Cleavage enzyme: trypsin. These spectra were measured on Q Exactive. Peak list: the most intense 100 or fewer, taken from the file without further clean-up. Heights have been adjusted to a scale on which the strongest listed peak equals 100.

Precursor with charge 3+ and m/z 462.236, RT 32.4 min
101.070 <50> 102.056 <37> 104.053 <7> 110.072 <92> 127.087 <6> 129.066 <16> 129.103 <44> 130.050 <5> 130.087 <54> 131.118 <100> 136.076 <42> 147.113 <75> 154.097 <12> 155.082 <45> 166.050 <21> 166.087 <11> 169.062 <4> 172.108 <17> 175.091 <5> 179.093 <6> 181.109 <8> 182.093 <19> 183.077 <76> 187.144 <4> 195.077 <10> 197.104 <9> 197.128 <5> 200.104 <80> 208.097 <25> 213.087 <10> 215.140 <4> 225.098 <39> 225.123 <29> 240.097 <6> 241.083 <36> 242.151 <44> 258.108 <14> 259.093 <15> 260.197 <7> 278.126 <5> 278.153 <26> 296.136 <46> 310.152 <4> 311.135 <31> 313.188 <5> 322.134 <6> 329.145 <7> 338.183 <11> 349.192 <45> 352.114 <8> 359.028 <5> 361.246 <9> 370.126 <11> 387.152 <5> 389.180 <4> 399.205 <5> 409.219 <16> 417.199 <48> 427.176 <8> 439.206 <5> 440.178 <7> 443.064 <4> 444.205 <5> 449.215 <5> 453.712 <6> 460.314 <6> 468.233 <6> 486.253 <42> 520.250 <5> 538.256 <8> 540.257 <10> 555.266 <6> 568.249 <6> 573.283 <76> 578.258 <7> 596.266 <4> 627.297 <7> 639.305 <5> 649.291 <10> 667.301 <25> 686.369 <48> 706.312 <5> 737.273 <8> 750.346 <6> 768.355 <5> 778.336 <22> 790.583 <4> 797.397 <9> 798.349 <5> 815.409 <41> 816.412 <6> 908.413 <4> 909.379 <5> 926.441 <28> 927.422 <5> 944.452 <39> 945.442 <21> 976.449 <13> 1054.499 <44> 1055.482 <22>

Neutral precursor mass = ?
1383.686 Da, the result of (m/z minus 1.00728) times 3.

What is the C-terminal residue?
Residue: lysine (K).

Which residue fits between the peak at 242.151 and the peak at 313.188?
The residue matching the gap of 71.037 is alanine (A), residue mass 71.037.

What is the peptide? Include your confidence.
IQAQEELSHAMK (high, 99%)

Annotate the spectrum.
[(147.113, "y1"), (278.153, "y2"), (349.192, "y3"), (486.253, "y4"), (573.283, "y5"), (686.369, "y6"), (815.409, "y7"), (944.452, "y8"), (242.151, "b2"), (313.188, "b3"), (129.103, "y1-18"), (130.087, "y1-17"), (797.397, "y7-18"), (399.205, "y7-18^2+"), (926.441, "y8-18"), (927.422, "y8-17"), (1054.499, "y9-18"), (1055.482, "y9-17"), (627.297, "y11-18^2+"), (225.123, "b2-17"), (278.126, "internal-SHA-18"), (296.136, "internal-SHA"), (311.135, "internal-AQE-18"), (329.145, "internal-AQE"), (338.183, "internal-LSH"), (387.152, "internal-QEE"), (409.219, "internal-LSHA"), (427.176, "internal-SHAM"), (101.070, "Q immonium"), (102.056, "E immonium"), (104.053, "M immonium"), (110.072, "H immonium"), (816.412, "y7 isotope")]

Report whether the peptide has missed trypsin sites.
None.

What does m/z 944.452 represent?
For m/z 944.452, the assignment is y8: the last 8 residues (EELSHAMK), charge 1+.

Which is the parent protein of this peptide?
Ferritin (ftnA, A0A0B7GY71, Treponema phagedenis), residues 45 to 56.

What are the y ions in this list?
y1, y2, y3, y4, y5, y6, y7 and y8.